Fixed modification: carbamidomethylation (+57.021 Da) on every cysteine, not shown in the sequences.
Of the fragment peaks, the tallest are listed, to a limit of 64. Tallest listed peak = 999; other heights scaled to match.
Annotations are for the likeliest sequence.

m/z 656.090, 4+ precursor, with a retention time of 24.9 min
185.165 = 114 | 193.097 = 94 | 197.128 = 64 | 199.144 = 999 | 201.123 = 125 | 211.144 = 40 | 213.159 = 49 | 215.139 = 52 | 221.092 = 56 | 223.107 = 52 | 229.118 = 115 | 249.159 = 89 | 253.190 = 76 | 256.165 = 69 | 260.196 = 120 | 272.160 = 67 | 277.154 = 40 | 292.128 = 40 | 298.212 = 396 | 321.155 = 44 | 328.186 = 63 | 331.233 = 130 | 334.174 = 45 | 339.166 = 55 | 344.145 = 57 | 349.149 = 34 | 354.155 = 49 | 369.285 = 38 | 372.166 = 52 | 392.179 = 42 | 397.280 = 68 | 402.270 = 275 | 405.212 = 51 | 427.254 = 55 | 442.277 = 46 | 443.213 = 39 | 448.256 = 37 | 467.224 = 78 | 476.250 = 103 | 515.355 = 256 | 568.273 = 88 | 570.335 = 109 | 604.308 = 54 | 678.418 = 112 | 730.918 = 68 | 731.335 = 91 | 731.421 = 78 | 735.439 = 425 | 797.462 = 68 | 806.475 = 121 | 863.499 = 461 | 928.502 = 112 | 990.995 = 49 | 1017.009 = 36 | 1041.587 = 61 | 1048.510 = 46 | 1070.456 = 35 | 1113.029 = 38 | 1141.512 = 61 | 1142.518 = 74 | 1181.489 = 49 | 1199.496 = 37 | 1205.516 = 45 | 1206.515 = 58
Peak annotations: 193.10 [int. YG-28], 197.13 [int. TL-18], 199.14 [b2], 201.12 [int. VE-28], 215.14 [int. TL], 221.09 [int. YG], 229.12 [int. VE], 249.16 [int. YI-28], 256.17 [int. IAA], 260.20 [y2], 277.15 [int. YI], 292.13 [int. YGA], 298.21 [b3], 328.19 [int. VVE], 331.23 [y3], 334.17 [int. GYI], 344.15 [int. VED], 349.15 [int. YGAG], 369.29 [a4], 397.28 [b4], 402.27 [y4], 405.21 [int. AGYI], 427.25 [int. VVVE], 443.21 [int. VVED], 515.36 [y5], 678.42 [y6], 735.44 [y7], 806.48 [y8], 863.50 [y9], 991.00 [y20(2+)], 1048.51 [y21(2+)], 1113.03 [y22(2+)]
Proposed peptide: VVVVEDGPTLTHGGM[Oxidation]SYGAGYIAAIK
P(correct): 99%
Formula: C117H185N29O37S
Cleavages seen: 13 of 25
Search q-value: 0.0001
Species: Coprothermobacter proteolyticus
Neutral mass: 2620.331 Da
Residues whose order the peaks leave open: G7-Y17, I25-K26

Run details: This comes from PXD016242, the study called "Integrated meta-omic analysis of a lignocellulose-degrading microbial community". Cleavage enzyme: trypsin. Data were collected with HCD fragmentation on Q Exactive.